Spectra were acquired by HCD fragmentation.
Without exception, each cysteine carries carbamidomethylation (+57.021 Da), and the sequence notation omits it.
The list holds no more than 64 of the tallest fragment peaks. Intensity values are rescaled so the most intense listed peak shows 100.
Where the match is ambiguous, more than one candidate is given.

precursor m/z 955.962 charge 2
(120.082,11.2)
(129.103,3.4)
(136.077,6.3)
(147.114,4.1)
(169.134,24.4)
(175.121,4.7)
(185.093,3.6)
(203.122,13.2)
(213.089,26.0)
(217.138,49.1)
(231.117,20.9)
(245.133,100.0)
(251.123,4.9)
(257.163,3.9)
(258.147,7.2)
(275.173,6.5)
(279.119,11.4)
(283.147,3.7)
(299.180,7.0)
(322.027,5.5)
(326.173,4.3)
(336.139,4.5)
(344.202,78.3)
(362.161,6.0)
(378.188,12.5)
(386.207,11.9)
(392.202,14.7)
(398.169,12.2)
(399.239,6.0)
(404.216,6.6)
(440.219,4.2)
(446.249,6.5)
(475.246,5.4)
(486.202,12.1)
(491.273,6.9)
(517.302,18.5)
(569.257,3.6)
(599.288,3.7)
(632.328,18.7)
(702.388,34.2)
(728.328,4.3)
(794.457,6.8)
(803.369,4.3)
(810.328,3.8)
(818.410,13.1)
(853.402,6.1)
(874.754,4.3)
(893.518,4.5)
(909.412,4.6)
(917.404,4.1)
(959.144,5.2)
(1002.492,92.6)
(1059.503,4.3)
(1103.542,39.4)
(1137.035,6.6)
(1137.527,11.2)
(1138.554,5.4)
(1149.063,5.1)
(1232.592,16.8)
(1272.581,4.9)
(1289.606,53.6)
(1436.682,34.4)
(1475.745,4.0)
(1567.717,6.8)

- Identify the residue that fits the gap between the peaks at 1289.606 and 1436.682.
  Observed 147.076, residue mass 147.068, matched to phenylalanine (F).

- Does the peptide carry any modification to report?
  Negative.

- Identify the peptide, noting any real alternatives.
  LMVMFGETPSWDLEQK (0.99)

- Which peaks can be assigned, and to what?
    120.082 immonium F
  129.103 y(1)-H2O
  147.114 y(1)
  185.093 internal PS
  203.122 internal MV-CO
  217.138 a(2)
  231.117 internal MV
  245.133 b(2)
  251.123 internal MF-CO
  257.163 y(2)-H2O
  258.147 y(2)-NH3
  275.173 y(2)
  279.119 internal MF
  336.139 internal MFG
  344.202 b(3)
  362.161 internal MVM
  378.188 internal VMF
  386.207 y(3)-H2O
  404.216 y(3)
  475.246 b(4)
  486.202 internal PSWD
  517.302 y(4)
  599.288 internal PSWDL
  632.328 y(5)
  728.328 internal PSWDLE
  818.410 y(6)
  1002.492 y(8)
  1103.542 y(9)
  1232.592 y(10)
  1272.581 y(11)-NH3
  1289.606 y(11)
  1436.682 y(12)
  1567.717 y(13)

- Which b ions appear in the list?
  b2, b3 and b4.

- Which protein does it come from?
  Tetratricopeptide repeat protein 4 (TTC4, O95801), residues 304 to 319.

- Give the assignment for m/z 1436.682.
  For m/z 1436.682, the assignment is y(12): the last 12 residues (FGETPSWDLEQK), charge 1+.

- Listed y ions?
  y1, y2, y3, y4, y5, y6, y8, y9, y10, y11, y12 and y13.